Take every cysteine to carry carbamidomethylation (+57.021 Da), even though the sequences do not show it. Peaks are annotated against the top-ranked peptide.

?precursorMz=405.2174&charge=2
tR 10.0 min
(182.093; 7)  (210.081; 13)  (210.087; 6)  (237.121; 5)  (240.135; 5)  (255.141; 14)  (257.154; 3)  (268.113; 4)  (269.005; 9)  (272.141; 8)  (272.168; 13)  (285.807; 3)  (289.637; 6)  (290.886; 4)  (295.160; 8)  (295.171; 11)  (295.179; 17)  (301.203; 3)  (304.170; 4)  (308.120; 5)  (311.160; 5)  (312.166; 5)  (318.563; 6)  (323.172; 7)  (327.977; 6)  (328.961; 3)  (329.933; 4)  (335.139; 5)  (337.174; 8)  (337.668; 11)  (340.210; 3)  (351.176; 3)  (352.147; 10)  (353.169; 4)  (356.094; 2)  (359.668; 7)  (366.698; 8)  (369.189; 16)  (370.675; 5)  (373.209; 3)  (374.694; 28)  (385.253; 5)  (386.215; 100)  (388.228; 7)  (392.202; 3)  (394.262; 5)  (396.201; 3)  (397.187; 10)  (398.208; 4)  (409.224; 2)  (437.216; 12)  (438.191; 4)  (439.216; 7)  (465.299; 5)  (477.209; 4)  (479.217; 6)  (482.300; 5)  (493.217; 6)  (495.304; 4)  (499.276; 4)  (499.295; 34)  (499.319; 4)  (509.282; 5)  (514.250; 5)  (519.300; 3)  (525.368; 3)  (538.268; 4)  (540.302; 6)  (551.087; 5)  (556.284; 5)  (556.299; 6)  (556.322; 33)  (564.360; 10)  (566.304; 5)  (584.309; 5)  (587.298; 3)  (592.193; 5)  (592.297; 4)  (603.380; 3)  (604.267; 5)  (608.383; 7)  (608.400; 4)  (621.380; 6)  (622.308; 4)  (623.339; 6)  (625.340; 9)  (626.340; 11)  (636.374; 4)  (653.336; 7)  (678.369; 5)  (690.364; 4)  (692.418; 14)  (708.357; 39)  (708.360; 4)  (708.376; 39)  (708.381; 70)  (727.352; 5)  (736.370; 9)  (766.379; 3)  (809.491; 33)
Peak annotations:
272.168: y2 +PR
409.224: y3 +H
708.381: y6 +PTT
538.268: b5
255.141: y2-NH3
392.202: y3-NH3
690.364: y6-H2O
Top candidate: TPTTHPR, probability 0.70
Measured neutral mass: 808.420 Da

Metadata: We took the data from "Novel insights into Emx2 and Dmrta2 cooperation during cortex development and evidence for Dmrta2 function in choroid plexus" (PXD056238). Sample: Mus musculus. Digest: trypsin. Which instrument? timsTOF Pro.